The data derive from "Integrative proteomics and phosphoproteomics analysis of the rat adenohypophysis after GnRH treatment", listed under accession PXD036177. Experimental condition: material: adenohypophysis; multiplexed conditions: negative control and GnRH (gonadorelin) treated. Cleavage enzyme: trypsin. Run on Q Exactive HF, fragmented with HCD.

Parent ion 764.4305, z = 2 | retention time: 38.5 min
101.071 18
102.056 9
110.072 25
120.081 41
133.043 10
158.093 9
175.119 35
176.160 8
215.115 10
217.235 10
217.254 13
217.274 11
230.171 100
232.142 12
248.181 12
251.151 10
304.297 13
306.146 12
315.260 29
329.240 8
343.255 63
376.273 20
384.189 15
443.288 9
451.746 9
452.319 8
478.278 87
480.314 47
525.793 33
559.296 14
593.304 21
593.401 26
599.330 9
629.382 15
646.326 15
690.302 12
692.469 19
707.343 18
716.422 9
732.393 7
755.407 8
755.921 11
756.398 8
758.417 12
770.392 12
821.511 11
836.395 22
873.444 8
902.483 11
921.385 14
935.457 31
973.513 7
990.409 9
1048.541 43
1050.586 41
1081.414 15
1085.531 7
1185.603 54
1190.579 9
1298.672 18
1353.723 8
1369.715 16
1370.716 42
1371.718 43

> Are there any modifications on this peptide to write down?
Yes, it carries a TMT 6/10/11-plex tag on the N-terminus.

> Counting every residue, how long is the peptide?
It contains 11 residues.

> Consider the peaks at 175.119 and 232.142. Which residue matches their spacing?
Observed 57.023, residue mass 57.021, matched to glycine (G).

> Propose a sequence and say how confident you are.
[+229.1629]-LHLVENDFVGR (99%)

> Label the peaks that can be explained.
102.056  imm(E)
110.072  imm(H)
120.081  imm(F)
158.093  y1-NH3
175.119  y1
215.115  y2-NH3
230.171  whole tag
232.142  y2
251.151  internal-HL
315.260  a1
343.255  b1
452.319  a2
478.278  y4
480.314  b2
525.793  b7++
593.304  y5
593.401  b3
599.330  b8++
692.469  b4
707.343  y6
755.921  parent-NH3++
821.511  b5
836.395  y7
935.457  y8
1048.541  y9
1050.586  b7
1185.603  y10
1353.723  b10